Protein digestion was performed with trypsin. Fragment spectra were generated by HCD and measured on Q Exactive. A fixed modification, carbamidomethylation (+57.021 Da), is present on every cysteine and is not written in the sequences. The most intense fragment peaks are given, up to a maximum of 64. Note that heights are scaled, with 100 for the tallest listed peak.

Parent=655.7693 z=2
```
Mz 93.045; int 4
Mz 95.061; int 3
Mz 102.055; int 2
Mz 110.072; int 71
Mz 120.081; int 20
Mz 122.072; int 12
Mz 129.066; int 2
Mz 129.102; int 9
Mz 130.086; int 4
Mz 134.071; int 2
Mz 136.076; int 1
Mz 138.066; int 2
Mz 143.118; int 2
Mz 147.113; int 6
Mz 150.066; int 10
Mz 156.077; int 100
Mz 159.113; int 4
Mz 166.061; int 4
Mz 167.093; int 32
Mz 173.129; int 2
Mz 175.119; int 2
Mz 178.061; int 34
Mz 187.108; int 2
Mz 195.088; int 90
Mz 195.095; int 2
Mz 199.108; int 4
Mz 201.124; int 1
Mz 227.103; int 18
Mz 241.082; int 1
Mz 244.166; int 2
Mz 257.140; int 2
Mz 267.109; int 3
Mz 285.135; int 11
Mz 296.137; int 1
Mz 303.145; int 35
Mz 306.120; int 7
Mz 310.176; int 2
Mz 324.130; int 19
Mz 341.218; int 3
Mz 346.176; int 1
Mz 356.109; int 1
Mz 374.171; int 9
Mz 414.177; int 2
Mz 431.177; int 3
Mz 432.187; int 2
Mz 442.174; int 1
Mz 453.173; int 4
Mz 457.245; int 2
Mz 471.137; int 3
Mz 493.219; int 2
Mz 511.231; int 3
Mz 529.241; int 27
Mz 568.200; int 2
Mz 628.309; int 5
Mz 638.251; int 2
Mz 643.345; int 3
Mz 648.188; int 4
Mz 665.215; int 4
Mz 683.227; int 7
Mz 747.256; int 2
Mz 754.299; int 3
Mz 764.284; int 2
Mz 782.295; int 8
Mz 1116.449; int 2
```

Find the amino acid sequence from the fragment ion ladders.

Neutral mass 1309.524 Da (precursor m/z 655.7693, 2+).

y series from the C-terminal end, starting value H2O + H+ (19.018):
y1 156.077: +137.059 = H
y2 303.145: +147.068 = F
y3 432.187: +129.042 = E
y4 529.241: +97.054 = P
y5 628.309: +99.068 = V
y? 1116.449: +488.140 = a gap, not read here
Intact peptide (MH+) less the final y ion: 194.08 = tentatively G + H, order unknown

b ions read from the N-terminal end; the starting point is a proton (1.007):
b2 195.088: +194.081 = tentatively G + H, order unknown
b3 324.130: +129.042 = E
b4 453.173: +129.043 = E
b5 568.200: +115.027 = D
b6 683.227: +115.027 = D
b7 782.295: +99.068 = V

Combined: [gap 194.081]EEDDVPEFH. These steps give only the mass of each gap.

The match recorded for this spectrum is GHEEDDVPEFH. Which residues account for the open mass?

GH accounts for the 194.081 gap (calc. 194.080).
Peptide mass: 1309.521 Da (calculated).

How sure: firm
Fragment matches: y_1 (156.077), b_2 (195.088), H immonium (110.072), y_2 (303.145), a_2 (167.093), y_4 (529.241), F immonium (120.081), b_3 (324.130), int. PE (227.103), y_2-H2O (285.135), int. PEF (374.171), b_7 (782.295), b_6 (683.227), b_3-H2O (306.120), y_5 (628.309), b_4 (453.173), b_6-H2O (665.215), int. PE-CO (199.108), int. HE (267.109), a_7 (754.299), y_4-H2O (511.231), E immonium (102.055), y_3-H2O (414.177), y_3 (432.187), b_5 (568.200), b_7-H2O (764.284), y_1-H2O (138.066), y_9 (1116.449), a_3 (296.137)